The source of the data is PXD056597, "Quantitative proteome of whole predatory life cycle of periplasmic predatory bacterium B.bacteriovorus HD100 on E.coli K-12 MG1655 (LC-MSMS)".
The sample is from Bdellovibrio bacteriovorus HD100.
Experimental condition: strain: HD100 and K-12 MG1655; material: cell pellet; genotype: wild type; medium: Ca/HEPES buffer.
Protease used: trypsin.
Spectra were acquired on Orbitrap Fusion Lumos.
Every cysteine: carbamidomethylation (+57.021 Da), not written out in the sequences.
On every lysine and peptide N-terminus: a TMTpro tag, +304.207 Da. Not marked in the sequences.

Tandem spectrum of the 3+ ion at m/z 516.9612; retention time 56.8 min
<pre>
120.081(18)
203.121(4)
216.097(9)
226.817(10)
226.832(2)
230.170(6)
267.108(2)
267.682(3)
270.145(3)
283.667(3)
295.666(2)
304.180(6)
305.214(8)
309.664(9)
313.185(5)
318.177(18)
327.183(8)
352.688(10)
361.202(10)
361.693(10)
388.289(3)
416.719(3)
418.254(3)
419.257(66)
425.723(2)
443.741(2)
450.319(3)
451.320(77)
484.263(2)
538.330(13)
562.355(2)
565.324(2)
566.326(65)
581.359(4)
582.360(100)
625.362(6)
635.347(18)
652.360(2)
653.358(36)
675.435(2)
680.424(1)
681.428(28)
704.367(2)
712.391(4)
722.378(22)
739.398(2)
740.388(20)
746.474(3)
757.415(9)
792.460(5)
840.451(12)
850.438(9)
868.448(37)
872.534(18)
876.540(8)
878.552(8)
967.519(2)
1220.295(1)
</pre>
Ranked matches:
1. NFSSQVMK, probability 99%
Monoisotopic mass: 1547.8627 Da | Precursor error: -0.6 ppm | Intensity explained: 74% | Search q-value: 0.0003 | From protein: Small ribosomal subunit protein bS20 (rpsT, Q6MMZ9) | Position in protein: 53-60
Annotation: 120.081 (F immonium), 216.097 (SQ internal), 305.214 (whole tag), 419.257 (b(1)+), 451.320 (y(1)+), 538.330 (a(2)+), 566.326 (b(2)+), 582.360 (y(2)+), 625.362 (a(3)+), 635.347 (b(3)-H2O+), 653.358 (b(3)+), 681.428 (y(3)+), 712.391 (a(4)+), 722.378 (b(4)-H2O+), 740.388 (b(4)+), 792.460 (y(4)-NH3+), 840.451 (a(5)+), 850.438 (b(5)-H2O+), 868.448 (b(5)+), 967.519 (b(6)+)